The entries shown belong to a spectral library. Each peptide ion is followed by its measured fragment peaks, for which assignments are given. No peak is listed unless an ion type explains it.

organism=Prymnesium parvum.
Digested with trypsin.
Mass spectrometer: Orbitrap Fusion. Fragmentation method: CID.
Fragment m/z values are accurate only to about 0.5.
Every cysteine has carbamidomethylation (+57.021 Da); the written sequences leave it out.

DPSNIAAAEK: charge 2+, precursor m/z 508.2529
185.11 17 a2
213.04 31 b2
300.08 22 b3
347.17 31 y3
396.12 21 b4-H2O
414.18 16 b4
418.26 26 y4
489.34 92 y5
499.74 100 parent-H2O²⁺
527.28 37 b5
602.29 22 y6
740.38 23 b8
Confidence: near certain, 99%

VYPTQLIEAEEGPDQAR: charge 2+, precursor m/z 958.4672
586.24 35 y5
643.32 70 y6
702.26 15 b6
772.34 34 y7
815.39 39 b7
816.42 14 b7 iso1
818.35 29 y15-H2O²⁺
827.52 100 y15²⁺
901.45 39 y8
944.53 19 b8
949.51 39 parent-H2O²⁺
972.47 39 y9
1101.44 64 y10
1144.50 23 b10
1214.47 35 y11
1273.65 16 b11
1274.63 15 b11 iso1
1327.57 15 y12
1330.49 22 b12
Confidence: near certain, 99%

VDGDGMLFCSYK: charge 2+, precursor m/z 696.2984
387.20 25 b4
397.20 33 y3
557.26 87 y4
575.20 32 b6
589.75 31 y10²⁺
670.32 22 b7-H2O
687.78 100 parent-H2O²⁺
688.37 65 b7
689.28 21 b7 iso1
704.40 96 y5
817.45 87 y6
835.36 13 b8
1005.49 27 y8
1064.46 19 b10-H2O
Confidence: near certain, 99%

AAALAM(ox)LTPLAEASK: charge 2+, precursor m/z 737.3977
545.35 34 b6
658.35 54 b7
702.07 11 y14²⁺
715.39 100 y7
716.49 18 y7 iso1
728.36 97 parent-H2O²⁺
759.40 37 b8
816.45 86 y8
929.63 38 y9
1040.62 13 b11
1076.61 31 y10
1147.59 26 y11
Confidence: near certain, 99%

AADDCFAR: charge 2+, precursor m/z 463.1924
143.05 27 b2
175.16 19 y1
246.15 11 y2
258.13 17 b3
373.17 21 b4
392.12 18 y6²⁺
393.25 20 y3
427.73 8 y7²⁺
454.28 67 parent-H2O²⁺
553.32 30 y4
554.38 8 y4 iso1
668.35 33 y5
669.33 13 y5 iso1
783.28 100 y6
Confidence: near certain, 99%

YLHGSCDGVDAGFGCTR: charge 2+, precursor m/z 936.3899
396.14 12 b3-H2O
414.26 35 b3
697.32 18 y6
718.30 7 b6
730.10 7 y14²⁺
768.42 76 y7
789.36 21 y15-H2O²⁺
798.37 100 y15²⁺
833.30 30 b7
872.43 16 b8-H2O
883.44 18 y8
890.39 10 b8
927.34 19 parent-H2O²⁺
982.36 15 y9
1039.49 69 y10
1104.44 35 b10
1154.59 13 y11
1314.60 11 y12
1401.62 11 y13
1458.54 46 y14
Confidence: near certain, 99%